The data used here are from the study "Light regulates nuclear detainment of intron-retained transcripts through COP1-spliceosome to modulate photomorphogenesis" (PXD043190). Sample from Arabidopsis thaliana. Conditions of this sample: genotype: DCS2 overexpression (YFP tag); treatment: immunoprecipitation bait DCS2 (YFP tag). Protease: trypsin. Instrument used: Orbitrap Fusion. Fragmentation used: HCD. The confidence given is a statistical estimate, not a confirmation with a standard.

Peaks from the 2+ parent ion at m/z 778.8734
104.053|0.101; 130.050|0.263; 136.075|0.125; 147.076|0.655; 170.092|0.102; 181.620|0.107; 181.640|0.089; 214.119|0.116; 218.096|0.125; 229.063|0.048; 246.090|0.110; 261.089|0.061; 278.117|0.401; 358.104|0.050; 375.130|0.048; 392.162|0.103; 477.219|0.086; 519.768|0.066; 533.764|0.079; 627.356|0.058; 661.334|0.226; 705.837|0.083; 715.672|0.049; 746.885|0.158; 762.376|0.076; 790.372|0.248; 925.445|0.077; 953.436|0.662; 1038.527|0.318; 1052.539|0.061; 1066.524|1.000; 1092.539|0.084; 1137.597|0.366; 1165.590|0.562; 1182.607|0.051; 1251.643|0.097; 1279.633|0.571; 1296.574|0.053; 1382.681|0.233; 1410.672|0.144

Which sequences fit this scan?
IFREDEYLVNMQ, very high, 99%

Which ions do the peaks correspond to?
147.076 y1
278.117 y2
392.162 y3
1296.574 y10
661.334 b5
790.372 b6
953.436 b7
477.219 b7++
1066.524 b8
533.764 b8++
1165.590 b9
1279.633 b10
1410.672 b11
705.837 b11++
130.050 y1-NH3
261.089 y2-NH3
375.130 y3-NH3
762.376 a6
925.445 a7
1038.527 a8
1137.597 a9
1251.643 a10
1382.681 a11
214.119 int VN
218.096 int NM-CO
246.090 int NM
104.053 imm. M
136.075 imm. Y

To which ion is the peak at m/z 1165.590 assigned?
The annotation at m/z 1165.590 is b9, which stands for the first 9 residues (IFREDEYLV), charge 1+.

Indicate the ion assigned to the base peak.
Assignment for m/z 1066.524: b8, i.e. the first 8 residues (IFREDEYL), charge 1+.

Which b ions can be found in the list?
b5, b6, b7, b8, b9, b10 and b11.